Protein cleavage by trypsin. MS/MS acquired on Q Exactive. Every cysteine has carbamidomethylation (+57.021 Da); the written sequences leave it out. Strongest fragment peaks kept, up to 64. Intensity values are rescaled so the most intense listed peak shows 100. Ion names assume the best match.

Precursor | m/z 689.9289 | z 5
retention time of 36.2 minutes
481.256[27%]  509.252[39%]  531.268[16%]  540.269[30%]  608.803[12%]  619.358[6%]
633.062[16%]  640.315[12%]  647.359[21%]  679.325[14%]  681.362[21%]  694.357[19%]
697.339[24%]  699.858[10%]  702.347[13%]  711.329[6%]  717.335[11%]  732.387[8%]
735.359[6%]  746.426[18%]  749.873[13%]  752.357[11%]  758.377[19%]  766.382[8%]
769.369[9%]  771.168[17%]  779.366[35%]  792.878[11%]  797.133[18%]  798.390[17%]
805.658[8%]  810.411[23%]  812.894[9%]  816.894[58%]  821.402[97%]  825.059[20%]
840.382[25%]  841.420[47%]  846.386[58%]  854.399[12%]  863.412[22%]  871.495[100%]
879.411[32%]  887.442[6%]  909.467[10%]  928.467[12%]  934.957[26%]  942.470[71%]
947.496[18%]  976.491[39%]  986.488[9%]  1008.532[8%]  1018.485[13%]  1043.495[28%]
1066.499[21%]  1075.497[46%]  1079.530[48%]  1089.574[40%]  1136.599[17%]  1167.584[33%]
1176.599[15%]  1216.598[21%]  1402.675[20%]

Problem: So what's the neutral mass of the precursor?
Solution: 3444.608 Da = 5 × (m/z − 1.00728).

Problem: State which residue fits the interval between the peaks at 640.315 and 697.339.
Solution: The spacing of 57.024 matches glycine (G), whose residue mass is 57.021.

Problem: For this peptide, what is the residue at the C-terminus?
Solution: That is arginine (R).

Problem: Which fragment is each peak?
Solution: {"y5+": 694.36, "y6+": 841.42, "y7+": 942.47, "y8+": 1079.53, "y8++": 540.27, "y9+": 1216.60, "y9++": 608.80, "y10+": 1402.68, "y11++": 758.38, "y16++": 1075.50, "y16+++": 717.34, "y17+++": 779.37, "y19+++": 846.39, "y20+++": 879.41, "b5+": 640.32, "b6+": 697.34, "b7+": 810.41, "y8-H2O++": 531.27, "y11-NH3++": 749.87, "y16-CH4SO++": 1043.50, "y16-H2O++": 1066.50, "b6-H2O+": 679.33, "PIEHGI internal": 647.36}

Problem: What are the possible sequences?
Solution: {"YPIEHGIVSNWDDM(ox)EKIWHHTFYNELR": "99%"}

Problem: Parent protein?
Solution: Actin-7 (ACT7, P53492), residues 71 to 97; the same sequence is also encoded elsewhere (other genes: 1).

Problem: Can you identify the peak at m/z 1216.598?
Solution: At m/z 1216.598 the ion is y9+, which denotes the last 9 residues (HHTFYNELR), charge 1+.

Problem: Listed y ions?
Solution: y5, y6, y7, y8, y9, y10, y11, y16, y17, y19 and y20.